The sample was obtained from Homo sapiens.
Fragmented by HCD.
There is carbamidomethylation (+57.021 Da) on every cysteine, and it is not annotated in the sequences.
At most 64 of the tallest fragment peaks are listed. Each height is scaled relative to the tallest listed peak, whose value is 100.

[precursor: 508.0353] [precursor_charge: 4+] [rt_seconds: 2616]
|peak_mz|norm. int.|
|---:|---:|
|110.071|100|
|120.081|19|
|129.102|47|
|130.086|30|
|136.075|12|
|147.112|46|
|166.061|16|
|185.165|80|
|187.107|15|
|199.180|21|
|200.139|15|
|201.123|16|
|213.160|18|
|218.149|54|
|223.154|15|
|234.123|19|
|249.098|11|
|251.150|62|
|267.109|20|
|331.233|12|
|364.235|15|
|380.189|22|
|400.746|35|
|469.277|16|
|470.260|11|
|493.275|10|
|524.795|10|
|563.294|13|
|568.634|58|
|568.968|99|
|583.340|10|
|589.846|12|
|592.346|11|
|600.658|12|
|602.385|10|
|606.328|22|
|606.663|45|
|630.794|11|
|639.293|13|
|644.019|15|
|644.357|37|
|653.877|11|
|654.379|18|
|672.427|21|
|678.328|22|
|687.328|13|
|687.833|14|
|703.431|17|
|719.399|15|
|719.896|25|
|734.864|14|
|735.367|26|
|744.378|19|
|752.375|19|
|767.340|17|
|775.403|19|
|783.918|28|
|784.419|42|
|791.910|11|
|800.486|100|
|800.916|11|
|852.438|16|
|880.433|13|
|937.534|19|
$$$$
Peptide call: VLLHEMQIQHPTASLIAK - 0.99
Mods: none | Formula: C91H153N25O25S | Monoisotopic mass: 2028.1190 Da | Bond coverage: 14 of 17 | Protein's organism: Homo sapiens
Ions assigned:
- H immonium, 110.071
- y1-H2O, 129.102
- y1-NH3, 130.086
- y1, 147.112
- a2, 185.165
- y2-H2O, 200.139
- y2-NH3, 201.123
- b2, 213.160
- y2, 218.149
- int. LH-CO, 223.154
- int. HE-H2O, 249.098
- int. LH, 251.150
- int. HE, 267.109
- y3, 331.233
- int. LLH, 364.235
- int. LHE, 380.189
- y8 2+, 400.746
- y9 2+, 469.277
- int. PTASL, 470.260
- int. LLHE, 493.275
- y10-NH3 2+, 524.795
- y15 3+, 568.634
- y15 3+ M+1, 568.968
- int. PTASLI, 583.340
- y11 2+, 589.846
- b5, 592.346
- y6, 602.385
- y16 3+, 606.328
- y16 3+ M+1, 606.663
- y17 3+, 644.019
- y12 2+, 653.877
- y7, 703.431
- y13 2+, 719.399
- y13 2+ M+1, 719.896
- y14-NH3 2+, 775.403
- y14 2+, 783.918
- y14 2+ M+1, 784.419
- y8, 800.486